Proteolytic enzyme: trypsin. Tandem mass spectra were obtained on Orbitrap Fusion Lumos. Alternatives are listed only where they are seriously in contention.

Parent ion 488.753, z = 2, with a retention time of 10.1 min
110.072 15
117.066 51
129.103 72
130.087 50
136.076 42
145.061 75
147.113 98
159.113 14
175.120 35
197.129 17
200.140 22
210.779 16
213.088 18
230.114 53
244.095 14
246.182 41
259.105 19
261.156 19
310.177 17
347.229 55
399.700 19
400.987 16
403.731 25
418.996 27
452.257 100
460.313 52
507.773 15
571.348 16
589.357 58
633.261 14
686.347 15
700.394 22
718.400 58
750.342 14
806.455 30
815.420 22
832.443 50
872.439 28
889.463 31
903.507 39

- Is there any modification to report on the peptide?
  The answer is no.

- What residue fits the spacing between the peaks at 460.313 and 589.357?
  The difference is 129.044, which corresponds to glutamate (E), residue mass 129.043.

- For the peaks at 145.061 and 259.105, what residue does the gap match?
  The match is asparagine (N): gap 114.044, residue mass 114.043.

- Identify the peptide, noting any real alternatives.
  SGNEELTVK
Confidence in the match: 99%
Other possibilities: none

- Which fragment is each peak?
  147.113 y1, 145.061 b2, 129.103 y1-H2O, 718.400 y6, 589.357 y5, 347.229 y3, 460.313 y4, 117.066 a2, 130.087 y1-NH3, 832.443 y7, 246.182 y2, 889.463 y8, 872.439 y8-NH3, 815.420 y7-NH3, 700.394 y6-H2O, 259.105 b3, 571.348 y5-H2O, 244.095 NE internal